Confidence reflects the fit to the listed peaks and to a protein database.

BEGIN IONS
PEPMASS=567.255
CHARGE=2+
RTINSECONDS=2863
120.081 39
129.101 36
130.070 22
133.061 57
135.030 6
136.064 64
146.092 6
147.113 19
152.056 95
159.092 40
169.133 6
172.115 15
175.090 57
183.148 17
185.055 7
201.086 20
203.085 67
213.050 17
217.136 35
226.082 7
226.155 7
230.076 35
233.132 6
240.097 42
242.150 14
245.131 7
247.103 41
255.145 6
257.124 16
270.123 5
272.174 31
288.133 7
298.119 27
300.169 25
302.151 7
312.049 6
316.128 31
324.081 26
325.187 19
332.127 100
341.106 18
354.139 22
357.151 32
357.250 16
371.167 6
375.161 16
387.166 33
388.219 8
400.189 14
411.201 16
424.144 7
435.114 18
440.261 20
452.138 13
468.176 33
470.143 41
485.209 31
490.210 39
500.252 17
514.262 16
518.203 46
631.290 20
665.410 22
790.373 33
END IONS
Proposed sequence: MAEWIQQNN
ID confidence: near certain
Alternative assignments: none close
Calculated monoisotopic mass: 1132.4971 Da; Share of listed intensity explained: 39%; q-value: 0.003; Observed mass: 1132.495 Da; Peptide ends: one end was not made by the enzyme; Residues the ladder does not order: M1-A2
Identified fragments: 133.061 -> y1, 159.092 -> W immonium, 175.090 -> a2, 203.085 -> b2, 230.076 -> y2-NH3, 247.103 -> y2, 332.127 -> b3, 357.151 -> y3-H2O, 371.167 -> int(QQN), 375.161 -> y3, 387.166 -> int(AEW), 485.209 -> y4-H2O, 490.210 -> a4, 500.252 -> int(AEWI), 518.203 -> b4, 631.290 -> b5

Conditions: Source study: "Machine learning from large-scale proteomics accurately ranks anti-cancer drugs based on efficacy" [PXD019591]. The sample was sourced from Homo sapiens. Protein cleavage by trypsin. What were the spectra measured on? Q Exactive Plus.